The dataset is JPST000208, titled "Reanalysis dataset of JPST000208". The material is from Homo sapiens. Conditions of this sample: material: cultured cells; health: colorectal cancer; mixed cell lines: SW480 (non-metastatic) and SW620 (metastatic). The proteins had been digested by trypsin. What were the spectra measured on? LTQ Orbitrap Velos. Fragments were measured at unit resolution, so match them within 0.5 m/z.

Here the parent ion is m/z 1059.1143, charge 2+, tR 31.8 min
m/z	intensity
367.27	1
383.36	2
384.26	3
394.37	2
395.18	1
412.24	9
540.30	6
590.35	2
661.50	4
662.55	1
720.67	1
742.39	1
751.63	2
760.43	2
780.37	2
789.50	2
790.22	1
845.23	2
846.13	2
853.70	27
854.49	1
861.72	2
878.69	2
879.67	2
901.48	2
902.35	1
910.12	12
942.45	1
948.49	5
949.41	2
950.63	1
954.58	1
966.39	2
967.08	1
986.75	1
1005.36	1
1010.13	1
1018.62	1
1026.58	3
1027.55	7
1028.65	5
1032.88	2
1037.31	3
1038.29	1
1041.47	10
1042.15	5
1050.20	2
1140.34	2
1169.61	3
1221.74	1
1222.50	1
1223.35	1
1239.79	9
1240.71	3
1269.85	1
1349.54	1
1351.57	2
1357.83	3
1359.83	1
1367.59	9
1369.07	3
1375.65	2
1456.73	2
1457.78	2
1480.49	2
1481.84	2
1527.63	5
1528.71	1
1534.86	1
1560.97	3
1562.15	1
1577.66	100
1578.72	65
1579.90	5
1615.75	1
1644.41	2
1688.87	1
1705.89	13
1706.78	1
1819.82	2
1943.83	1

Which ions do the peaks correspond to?
ion	m/z
y6	590.35
y7	661.50
y8	760.43
y10	948.49
y13	1367.59
y15	1577.66
y16	1705.89
y16^2	853.70
y17^2	910.12
y18^2	966.39
b4	412.24
b5	540.30
b9	1041.47
b10	1169.61
b12	1357.83
b14	1527.63
a4	384.26
y12 or b11-NH3	1239.79
y7 isotope	662.55
y10 isotope	949.41
b14 isotope	1528.71
y15 isotope	1578.72
y16 isotope	1706.78

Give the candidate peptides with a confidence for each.
GKIIKPLQYQSTVASGTVAR
Confidence: confident, 99%

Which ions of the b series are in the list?
b4, b5, b9, b10, b12 and b14.